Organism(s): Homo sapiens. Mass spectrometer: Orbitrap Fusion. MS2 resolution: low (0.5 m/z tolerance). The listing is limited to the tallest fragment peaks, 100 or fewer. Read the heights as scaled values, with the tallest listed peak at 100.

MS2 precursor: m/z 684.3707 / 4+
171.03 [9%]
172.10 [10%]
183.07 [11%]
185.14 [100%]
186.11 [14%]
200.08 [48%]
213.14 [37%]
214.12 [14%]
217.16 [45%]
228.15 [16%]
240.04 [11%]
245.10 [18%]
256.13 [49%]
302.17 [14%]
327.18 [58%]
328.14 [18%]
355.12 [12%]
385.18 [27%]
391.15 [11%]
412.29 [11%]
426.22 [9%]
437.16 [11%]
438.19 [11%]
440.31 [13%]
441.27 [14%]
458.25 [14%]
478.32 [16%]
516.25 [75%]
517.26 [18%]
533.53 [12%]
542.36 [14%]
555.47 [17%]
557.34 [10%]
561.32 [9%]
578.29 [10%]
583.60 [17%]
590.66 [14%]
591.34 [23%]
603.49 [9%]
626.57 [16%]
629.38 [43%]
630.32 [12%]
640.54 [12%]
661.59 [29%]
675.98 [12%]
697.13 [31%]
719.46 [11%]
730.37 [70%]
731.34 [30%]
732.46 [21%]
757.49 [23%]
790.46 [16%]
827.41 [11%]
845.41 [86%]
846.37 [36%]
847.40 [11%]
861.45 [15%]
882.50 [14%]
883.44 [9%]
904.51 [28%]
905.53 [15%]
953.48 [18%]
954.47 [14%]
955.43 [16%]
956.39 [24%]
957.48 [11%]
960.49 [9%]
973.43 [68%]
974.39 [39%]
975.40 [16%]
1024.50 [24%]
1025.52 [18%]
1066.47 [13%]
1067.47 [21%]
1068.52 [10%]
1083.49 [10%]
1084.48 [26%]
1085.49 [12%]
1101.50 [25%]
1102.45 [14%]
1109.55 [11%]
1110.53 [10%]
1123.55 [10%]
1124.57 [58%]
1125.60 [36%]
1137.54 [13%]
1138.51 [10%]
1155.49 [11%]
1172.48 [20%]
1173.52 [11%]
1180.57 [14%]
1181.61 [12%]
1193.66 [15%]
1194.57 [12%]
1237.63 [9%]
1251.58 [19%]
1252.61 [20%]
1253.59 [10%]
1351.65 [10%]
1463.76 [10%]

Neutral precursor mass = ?
Neutral mass = 4 × (m/z − 1.00728) = 2733.454 Da.

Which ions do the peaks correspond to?
y1 185.14; b2 213.14; y2 256.13; b3 327.18; y3 385.18; a4 412.29; b4 440.31; y4 516.25; y4 isotope 517.26; y5 629.38; y5 isotope 630.32; b12++ 661.59; b13++ 697.13; y6 730.37; y6 isotope 731.34; y7-H2O 827.41; y7 845.41; y7 isotope 846.37; y8-H2O 955.43; y8-NH3 956.39; y8-NH3 isotope 957.48; y8 973.43; y8 isotope 974.39; y20++ 1066.47; y9-H2O 1083.49; y9-NH3 1084.48; y9-NH3 isotope 1085.49; y9 1101.50; y9 isotope 1102.45; y10-NH3 1155.49; y10 1172.48; y10 isotope 1173.52; b11 1193.66; b11 isotope 1194.57; b14 1463.76

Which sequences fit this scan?
LVNLYGLLHGLQAAVAQQDTLMEAR(+10) (99%)

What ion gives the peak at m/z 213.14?
The ion b2 gives the peak at m/z 213.14; it corresponds to the first 2 residues (LV), charge 1+.

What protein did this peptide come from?
Rho guanine nucleotide exchange factor 2 (ARHGEF2, Q92974), residues 742 to 766.